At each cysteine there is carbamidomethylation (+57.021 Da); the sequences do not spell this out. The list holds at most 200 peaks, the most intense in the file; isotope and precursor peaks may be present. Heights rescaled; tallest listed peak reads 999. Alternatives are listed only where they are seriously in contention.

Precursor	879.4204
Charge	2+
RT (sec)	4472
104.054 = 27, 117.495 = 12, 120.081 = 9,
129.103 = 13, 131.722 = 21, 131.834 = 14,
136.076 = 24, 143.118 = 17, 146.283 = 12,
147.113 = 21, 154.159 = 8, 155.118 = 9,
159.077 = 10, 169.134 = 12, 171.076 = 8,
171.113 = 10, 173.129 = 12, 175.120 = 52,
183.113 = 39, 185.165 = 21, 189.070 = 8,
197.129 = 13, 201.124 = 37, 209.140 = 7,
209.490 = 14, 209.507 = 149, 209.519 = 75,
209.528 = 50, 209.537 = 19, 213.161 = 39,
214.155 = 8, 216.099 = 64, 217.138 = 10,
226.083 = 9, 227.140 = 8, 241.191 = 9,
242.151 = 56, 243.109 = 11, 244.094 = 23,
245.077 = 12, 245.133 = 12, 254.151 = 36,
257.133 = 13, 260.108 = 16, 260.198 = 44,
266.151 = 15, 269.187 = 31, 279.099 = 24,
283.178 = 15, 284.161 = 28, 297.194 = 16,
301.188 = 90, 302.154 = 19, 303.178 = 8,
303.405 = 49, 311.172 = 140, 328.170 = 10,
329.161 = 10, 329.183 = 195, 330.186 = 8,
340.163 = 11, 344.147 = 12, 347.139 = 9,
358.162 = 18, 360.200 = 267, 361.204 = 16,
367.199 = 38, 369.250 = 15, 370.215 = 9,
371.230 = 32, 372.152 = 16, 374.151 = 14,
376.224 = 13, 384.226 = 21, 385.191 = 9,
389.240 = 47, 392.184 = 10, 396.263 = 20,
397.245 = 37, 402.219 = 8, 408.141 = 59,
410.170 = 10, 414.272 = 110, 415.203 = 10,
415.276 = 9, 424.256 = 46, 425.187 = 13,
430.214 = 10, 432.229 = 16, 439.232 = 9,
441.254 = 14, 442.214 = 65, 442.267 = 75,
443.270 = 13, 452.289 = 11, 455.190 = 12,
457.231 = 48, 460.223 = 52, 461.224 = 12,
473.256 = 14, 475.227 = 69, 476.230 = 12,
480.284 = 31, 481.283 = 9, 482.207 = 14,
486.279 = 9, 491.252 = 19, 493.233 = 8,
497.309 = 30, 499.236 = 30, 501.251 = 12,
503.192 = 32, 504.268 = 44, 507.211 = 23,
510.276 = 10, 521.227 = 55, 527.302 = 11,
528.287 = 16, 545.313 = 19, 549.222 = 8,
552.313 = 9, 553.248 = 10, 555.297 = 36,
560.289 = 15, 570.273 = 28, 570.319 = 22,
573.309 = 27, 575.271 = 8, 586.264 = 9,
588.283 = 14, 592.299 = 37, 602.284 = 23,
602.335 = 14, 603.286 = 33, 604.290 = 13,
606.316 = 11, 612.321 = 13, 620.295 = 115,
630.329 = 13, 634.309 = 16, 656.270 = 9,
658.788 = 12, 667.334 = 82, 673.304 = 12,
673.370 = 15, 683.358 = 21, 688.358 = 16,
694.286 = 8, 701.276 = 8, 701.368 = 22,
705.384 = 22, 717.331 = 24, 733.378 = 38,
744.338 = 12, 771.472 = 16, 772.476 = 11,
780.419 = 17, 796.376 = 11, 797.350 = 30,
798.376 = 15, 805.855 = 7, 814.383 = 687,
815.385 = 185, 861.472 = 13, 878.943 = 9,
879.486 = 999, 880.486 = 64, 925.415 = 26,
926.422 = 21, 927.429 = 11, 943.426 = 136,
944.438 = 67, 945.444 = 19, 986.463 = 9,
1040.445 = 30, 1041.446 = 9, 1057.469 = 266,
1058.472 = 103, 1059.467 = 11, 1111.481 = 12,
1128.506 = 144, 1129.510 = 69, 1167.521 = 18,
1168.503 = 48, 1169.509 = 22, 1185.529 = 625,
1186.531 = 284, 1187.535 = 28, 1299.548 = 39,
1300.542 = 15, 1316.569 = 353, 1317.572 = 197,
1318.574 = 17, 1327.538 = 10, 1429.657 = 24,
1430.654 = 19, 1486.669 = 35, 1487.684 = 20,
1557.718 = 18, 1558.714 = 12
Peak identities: y1 (175.120), y2 (303.178), y3 (360.200), y4 (475.227), y5 (603.286), y6 (717.331), y7 (814.383), y8 (943.426), y9 (1057.469), y10 (1128.506), y11 (1185.529), y12 (1316.569), y12²⁺ (658.788), y13 (1429.657), y14 (1486.669), y15 (1557.718), b2 (201.124), b4 (329.183), b5 (442.267), b6 (573.309), b7 (630.329), b8 (701.368), y5-NH3 (586.264), y7-H2O (796.376), y7-NH3 (797.350), y8-H2O (925.415), y9-NH3 (1040.445), y10-NH3 (1111.481), y11-H2O (1167.521), y11-NH3 (1168.503), y12-NH3 (1299.548), b2-H2O (183.113), b3-H2O (254.151), b4-H2O (311.172), b5-H2O (424.256), b6-H2O (555.297), b7-H2O (612.321), b8-H2O (683.358), a2 (173.129), a4 (301.188), a5 (414.272), a6 (545.313), a7 (602.335), a8 (673.370), internal-GL-CO (143.118), internal-SA (159.077), internal-GL (171.113), internal-MG (189.070), internal-SAG (216.099), internal-LM-CO (217.138), internal-NE-H2O (226.083), internal-AGL (242.151), internal-NQ (243.109), internal-NE (244.094), internal-LM (245.133), internal-MGA (260.108), internal-GLM (302.154), internal-PNQ (340.163), internal-GANE (372.152), internal-MGAN (374.151), internal-NEPN (455.190), Imm-M (104.054), b4 iso1 (330.186), y3 iso1 (361.204), a5 iso1 (415.276), b5 iso1 (443.270), y4 iso1 (476.230), y5 iso1 (604.290), y7 iso1 (815.385), y8-H2O iso1 (926.422), y8-H2O iso2 (927.429), y9-NH3 iso1 (1041.446), y9 iso1 (1058.472), y9 iso2 (1059.467), y10 iso1 (1129.510), y11-NH3 iso1 (1169.509), y11 iso1 (1186.531), y11 iso2 (1187.535), y12-NH3 iso1 (1300.542), y12 iso1 (1317.572), y12 iso2 (1318.574), y13 iso1 (1430.654), y14 iso1 (1487.684), y15 iso1 (1558.714)
Putative peptide: LSAGLMGANEPNQDGQR
ID confidence: 99%
Mods: none
Molecular formula: C70H116N24O27S
Theoretical neutral mass: 1756.8162 Da
Intensity explained: 60%
Bond coverage: 15 of 16
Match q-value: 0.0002
Protein match: 3-hydroxyacyl-CoA dehydrogenase type-2 (scu, O18404)
Residues: 125-141
Order taken from the database: L1-S2

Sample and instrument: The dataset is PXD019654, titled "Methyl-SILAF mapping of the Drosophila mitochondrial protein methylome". Taxonomy: Drosophila melanogaster. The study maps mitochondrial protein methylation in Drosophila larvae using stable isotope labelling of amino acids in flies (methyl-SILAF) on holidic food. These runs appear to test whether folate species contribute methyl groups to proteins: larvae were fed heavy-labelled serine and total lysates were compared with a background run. The digestion used trypsin. Fragmentation | HCD.